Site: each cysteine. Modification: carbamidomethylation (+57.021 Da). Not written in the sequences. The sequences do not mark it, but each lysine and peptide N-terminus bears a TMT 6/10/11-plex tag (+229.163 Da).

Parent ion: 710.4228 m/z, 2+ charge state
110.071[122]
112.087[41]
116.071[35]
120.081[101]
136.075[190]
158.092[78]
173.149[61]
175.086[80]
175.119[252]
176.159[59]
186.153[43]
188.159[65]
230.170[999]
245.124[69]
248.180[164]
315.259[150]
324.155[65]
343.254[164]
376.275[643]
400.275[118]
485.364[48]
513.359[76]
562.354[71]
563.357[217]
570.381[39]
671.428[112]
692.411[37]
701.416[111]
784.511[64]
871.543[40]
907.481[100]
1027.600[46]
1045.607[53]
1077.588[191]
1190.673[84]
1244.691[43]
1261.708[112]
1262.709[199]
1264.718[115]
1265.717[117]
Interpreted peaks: 230.17 whole tag; 175.12 y1; 1077.59 y11; 343.25 b1; 315.26 a1; 400.28 b2; 671.43 b5; 701.42 parent-18^2; 907.48 y9; 158.09 y1-17; 513.36 b3; 245.12 y2-17; 784.51 b6; 1045.61 b9; 485.36 a3; 1027.60 b9-18; 112.09 R-17 immonium; 871.54 b7; 570.38 b4
What it could be:
#1 LGLGTLSSSLSR (99%)
Modified residues: only the fixed ones; Molecular formula: C58[13C]4H111N16[15N]O20; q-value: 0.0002; From protein: Myotubularin-related protein 5 (Sbf1, Q6ZPE2); Neutral mass: 1418.831 Da

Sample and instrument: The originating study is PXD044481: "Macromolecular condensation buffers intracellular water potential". Sample organism: Mus musculus. Experimental condition: material: primary lung fibroblasts; tmt channels: control, hypoosmotic, hyperosmotic, low temperature, high temperature (duplicates) mixed in one run. Enzyme used for proteolysis: trypsin. Precursors were fragmented using HCD; instrument: Q Exactive.